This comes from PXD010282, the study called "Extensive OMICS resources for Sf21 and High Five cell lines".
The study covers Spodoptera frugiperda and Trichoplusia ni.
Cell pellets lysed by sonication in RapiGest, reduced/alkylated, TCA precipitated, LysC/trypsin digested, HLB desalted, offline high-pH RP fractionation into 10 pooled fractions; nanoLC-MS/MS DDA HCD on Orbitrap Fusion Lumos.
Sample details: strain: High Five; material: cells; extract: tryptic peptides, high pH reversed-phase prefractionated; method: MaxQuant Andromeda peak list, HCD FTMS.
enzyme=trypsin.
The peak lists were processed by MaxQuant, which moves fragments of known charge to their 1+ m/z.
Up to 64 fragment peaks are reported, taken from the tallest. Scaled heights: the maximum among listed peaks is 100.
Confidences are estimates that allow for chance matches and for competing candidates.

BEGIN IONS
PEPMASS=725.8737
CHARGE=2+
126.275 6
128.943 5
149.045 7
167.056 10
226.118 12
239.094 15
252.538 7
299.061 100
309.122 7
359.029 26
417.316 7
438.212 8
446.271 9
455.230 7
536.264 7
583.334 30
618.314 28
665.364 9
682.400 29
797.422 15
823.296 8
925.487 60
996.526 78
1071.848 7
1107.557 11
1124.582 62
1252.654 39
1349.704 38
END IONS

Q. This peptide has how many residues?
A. 13 residues in total.

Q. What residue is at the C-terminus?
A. Arginine, written R.

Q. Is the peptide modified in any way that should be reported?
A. None to report.

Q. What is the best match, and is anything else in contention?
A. TPQQAQDVHASLR (confidence 0.99)

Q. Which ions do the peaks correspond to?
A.
226.118,int PQ
446.271,y(4)
455.230,b(4)
583.334,y(5)
618.314,y(11)-NH3++
665.364,y(6)-NH3
682.400,y(6)
797.422,y(7)
925.487,y(8)
996.526,y(9)
1107.557,y(10)-NH3
1124.582,y(10)
1252.654,y(11)
1349.704,y(12)

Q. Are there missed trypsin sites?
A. There are none.

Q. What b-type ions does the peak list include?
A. b4.

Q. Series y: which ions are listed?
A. y4, y5, y6, y7, y8, y9, y10, y11 and y12.

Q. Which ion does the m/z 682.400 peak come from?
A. It is y(6) at m/z 682.400: the last 6 residues (VHASLR), charge 1+.